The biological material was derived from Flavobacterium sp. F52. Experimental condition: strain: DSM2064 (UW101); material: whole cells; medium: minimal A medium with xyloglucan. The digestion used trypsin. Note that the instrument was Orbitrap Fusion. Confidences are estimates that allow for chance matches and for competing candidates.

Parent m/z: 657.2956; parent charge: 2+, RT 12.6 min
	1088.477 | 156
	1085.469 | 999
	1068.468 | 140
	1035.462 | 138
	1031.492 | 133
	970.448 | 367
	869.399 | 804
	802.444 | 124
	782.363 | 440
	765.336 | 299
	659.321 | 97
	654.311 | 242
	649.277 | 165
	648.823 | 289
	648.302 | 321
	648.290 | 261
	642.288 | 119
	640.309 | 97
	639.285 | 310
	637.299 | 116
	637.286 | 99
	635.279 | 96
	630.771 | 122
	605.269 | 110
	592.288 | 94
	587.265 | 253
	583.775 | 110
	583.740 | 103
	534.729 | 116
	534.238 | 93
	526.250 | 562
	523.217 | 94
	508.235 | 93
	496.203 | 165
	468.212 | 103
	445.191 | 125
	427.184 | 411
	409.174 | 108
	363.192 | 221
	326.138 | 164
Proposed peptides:
* EVDTSQQYTDK - 0.99
Elemental formula: C54H84N14O24 | Calculated mass: 1312.5783 Da | Error: -1.2 ppm | Bond coverage: 7 of 10 | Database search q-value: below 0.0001 | Precursor neutral mass: 1312.577 Da | Residues whose order the peaks leave open: E1-V2, T9-K11
Labelled peaks: 326.138: b3-H2O+; 363.192: y3+; 427.184: b4-H2O+; 445.191: b4+; 508.235: y4-H2O+; 526.250: y4+; 534.238: y9-H2O++; 534.729: y9-NH3++; 583.775: y10-H2O++; 637.286: y5-NH3+; 648.290: parent-H2O++; 654.311: y5+; 765.336: y6-NH3+; 782.363: y6+; 869.399: y7+; 970.448: y8+; 1068.468: y9-NH3+; 1085.469: y9+